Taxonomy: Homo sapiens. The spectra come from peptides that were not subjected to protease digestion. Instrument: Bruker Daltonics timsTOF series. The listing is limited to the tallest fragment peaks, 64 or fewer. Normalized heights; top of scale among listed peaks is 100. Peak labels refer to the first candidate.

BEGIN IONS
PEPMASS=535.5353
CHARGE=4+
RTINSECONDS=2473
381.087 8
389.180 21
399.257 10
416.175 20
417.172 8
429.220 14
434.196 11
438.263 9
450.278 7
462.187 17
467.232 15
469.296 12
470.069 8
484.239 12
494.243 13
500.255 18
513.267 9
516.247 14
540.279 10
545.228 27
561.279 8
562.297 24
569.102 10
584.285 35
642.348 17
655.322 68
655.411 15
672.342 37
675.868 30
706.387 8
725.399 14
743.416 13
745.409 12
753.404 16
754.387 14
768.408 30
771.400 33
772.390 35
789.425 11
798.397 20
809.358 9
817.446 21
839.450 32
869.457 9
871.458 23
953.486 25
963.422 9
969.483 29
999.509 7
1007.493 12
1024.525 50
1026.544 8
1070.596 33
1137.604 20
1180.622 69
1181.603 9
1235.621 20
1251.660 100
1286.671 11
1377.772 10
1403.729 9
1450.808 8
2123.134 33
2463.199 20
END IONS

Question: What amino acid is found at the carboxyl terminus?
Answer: Histidine, symbol H.

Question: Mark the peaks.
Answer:
584.29 → y4
655.32 → y5 +A
768.41 → y6 +L
839.45 → y7 +A
953.49 → y8 +N
1024.53 → y9 +A
562.30 → y10(2+) +V
1180.62 → y11 +G
1251.66 → y12 +A
675.87 → y13(2+) +V
725.40 → y14(2+) +V
434.20 → b4
789.43 → b7 +QKV
429.22 → y3-18
1007.49 → y9-17
416.18 → b4-18
417.17 → b4-17
545.23 → b5-17
672.34 → b6-18
771.40 → b7-18
772.39 → b7-17
871.46 → b8-17
999.51 → b10-17
500.26 → b10-17(2+)
642.35 → b13-17(2+)
450.28 → int LAHK

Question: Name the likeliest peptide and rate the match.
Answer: QAAYQKVVAGVANALAHKYH (0.99)